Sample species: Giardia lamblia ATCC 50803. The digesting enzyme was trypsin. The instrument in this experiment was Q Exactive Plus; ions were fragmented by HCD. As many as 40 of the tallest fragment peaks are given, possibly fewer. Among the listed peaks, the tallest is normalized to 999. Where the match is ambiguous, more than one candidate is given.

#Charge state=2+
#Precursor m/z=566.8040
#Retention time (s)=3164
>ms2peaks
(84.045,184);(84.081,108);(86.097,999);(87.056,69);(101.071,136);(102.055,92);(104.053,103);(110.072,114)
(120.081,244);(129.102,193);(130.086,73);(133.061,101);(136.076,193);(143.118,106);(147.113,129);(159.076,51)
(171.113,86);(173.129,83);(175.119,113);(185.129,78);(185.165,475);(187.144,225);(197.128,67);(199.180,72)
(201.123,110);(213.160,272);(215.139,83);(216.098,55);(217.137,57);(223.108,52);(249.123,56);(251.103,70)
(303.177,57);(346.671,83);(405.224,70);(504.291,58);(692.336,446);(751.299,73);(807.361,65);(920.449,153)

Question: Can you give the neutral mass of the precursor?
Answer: 1131.593 Da, which is the difference m/z − 1.00728 multiplied by 2.

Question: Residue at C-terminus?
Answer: R = arginine.

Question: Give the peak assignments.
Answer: 175.119 = y1 +R, 303.177 = y2 +Q, 692.336 = y5 +PYE, 346.671 = y5 2+, 807.361 = y6 +D, 920.449 = y7 +L, 213.160 = b2 +VI, 185.165 = a2, 84.045 = E-H2O immonium, 86.097 = L/I immonium, 101.071 = Q immonium, 102.055 = E immonium, 136.076 = Y immonium

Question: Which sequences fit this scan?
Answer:
1. VILDPYEQR, 99%

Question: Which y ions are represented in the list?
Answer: y1, y2, y5, y6 and y7.

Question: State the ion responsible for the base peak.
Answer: That's L/I immonium at m/z 86.097, in other words the immonium ion of leucine or isoleucine.